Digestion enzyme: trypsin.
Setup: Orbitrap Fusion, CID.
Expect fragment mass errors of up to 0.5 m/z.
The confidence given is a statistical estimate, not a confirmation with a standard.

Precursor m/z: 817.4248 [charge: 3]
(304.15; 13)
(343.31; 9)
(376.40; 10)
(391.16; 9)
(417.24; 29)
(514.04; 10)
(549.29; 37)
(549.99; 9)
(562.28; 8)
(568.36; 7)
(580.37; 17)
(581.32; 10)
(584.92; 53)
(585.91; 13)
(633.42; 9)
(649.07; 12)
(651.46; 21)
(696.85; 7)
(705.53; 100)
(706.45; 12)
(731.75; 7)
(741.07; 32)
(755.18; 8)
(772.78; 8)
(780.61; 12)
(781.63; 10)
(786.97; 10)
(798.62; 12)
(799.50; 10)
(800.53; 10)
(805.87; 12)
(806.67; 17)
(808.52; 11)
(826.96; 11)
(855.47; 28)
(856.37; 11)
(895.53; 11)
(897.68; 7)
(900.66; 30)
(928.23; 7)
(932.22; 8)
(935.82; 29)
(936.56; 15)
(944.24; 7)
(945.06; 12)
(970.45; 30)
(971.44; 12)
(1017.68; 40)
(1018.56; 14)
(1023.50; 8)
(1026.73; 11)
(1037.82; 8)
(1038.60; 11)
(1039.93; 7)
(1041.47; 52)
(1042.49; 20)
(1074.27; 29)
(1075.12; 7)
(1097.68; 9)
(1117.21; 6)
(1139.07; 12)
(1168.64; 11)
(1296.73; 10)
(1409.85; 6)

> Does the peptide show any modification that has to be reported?
Yes: a TMT 6/10/11-plex tag on the N-terminus and oxidation on M15.

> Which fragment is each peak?
y2 at 304.15, y3 at 417.24, y4 at 580.37, y5 at 651.46, y7 at 855.47, y8 at 970.45, y9 at 1041.47, b1 at 343.31, b3 at 568.36, b5 at 780.61, b6 at 895.53, b7 at 1026.73, b8 at 1097.68, b8^2 at 549.29, b9 at 1168.64, b9^2 at 584.92, b10 at 1296.73, b10^2 at 649.07, b11 at 1409.85, b11^2 at 705.53, b12^2 at 741.07, b13^2 at 798.62, b15^2 at 900.66, b17^2 at 1017.68, b18^2 at 1074.27, b19^2 at 1139.07, y4-18 at 562.28, y9-18 at 1023.50, b14^2 or y15-18^2 at 826.96, y7+i at 856.37, y8+i at 971.44, y9+i at 1042.49

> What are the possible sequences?
(tmt)-LPQLVDMAAQIADGM(ox)AYIER
ID confidence: 99%